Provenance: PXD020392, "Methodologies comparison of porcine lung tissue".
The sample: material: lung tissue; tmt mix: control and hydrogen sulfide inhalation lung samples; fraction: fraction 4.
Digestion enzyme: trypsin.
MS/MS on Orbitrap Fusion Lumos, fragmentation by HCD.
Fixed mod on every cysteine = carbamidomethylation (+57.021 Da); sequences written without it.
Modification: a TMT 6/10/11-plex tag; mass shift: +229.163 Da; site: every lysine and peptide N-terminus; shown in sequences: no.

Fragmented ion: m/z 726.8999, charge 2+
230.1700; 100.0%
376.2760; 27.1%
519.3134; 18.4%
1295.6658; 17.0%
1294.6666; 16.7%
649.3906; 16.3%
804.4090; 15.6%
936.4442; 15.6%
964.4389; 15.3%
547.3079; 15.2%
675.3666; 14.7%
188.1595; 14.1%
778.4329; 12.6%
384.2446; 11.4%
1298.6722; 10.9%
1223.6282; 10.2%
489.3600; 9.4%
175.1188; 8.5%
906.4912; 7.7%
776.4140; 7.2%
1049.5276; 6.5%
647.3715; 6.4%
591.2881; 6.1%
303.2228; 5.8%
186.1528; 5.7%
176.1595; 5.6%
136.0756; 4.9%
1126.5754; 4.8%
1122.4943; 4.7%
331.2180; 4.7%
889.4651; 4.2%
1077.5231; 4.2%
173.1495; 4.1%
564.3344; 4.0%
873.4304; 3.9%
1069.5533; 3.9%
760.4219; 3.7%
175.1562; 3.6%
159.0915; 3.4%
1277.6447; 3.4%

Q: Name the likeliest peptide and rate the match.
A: PGYQECIK
Match confidence: firm

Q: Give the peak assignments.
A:
y1	376.2760
y2	489.3600
y3	649.3906
y4	778.4329
y5	906.4912
y6	1069.5533
y7	1126.5754
b2	384.2446
b3	547.3079
b4	675.3666
b5	804.4090
b6	964.4389
b7	1077.5231
y4-H2O	760.4219
y5-NH3	889.4651
a3	519.3134
a4	647.3715
a5	776.4140
a6	936.4442
a7	1049.5276
Imm-Y	136.0756
tag ion	230.1700

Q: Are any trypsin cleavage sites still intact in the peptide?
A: Zero missed sites.

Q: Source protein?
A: Integrin subunit alpha L (ITGAL, A0A8D2C0V0), residues 206 to 213 (other genes whose proteins hold it: 10).

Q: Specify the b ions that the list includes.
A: b2, b3, b4, b5, b6 and b7.

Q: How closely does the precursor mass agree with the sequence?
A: The calculated m/z equals 726.8997; accordingly, the error equals +0.3 ppm.